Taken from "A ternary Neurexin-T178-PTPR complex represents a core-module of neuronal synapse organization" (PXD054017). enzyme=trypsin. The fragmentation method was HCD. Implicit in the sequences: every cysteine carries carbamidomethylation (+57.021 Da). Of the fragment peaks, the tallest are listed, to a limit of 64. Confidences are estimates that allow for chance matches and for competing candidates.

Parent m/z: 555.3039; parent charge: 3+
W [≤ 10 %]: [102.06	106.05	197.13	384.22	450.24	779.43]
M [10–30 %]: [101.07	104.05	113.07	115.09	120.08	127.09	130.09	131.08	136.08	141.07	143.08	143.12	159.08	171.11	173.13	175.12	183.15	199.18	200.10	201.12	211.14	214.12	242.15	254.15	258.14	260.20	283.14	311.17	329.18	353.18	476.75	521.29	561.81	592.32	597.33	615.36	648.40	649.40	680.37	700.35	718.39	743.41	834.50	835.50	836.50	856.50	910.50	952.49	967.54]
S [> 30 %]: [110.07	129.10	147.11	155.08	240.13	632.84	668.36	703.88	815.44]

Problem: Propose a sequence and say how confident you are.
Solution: GTVAAAAGLHPGQCIIK
ID confidence: almost certain

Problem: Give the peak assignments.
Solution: 101.07 imm(Q), 110.07 imm(H), 115.09 int(AA-CO), 129.10 y1-H2O, 130.09 y1-NH3, 131.08 a2, 141.07 b2-H2O, 143.08 int(AA), 143.12 int(VA-CO), 147.11 y1, 159.08 b2, 171.11 int(VA), 173.13 int(TV-CO), 200.10 int(AAG), 201.12 int(TV), 214.12 int(AAA), 240.13 b3-H2O, 242.15 int(VAA), 258.14 b3, 260.20 y2, 283.14 int(PGQ), 311.17 b4-H2O, 329.18 b4, 476.75 y8(2+), 561.81 y10(2+), 597.33 y11(2+), 632.84 y12(2+), 668.36 y13(2+), 703.88 y14(2+), 718.39 y6, 815.44 y7, 952.49 y8
Likely interfering peptide: GPVLQLNNVR [z=2] - 155.08 b2, 175.12 y1, 254.15 b3, 615.36 y5, 743.41 y6, 856.50 y7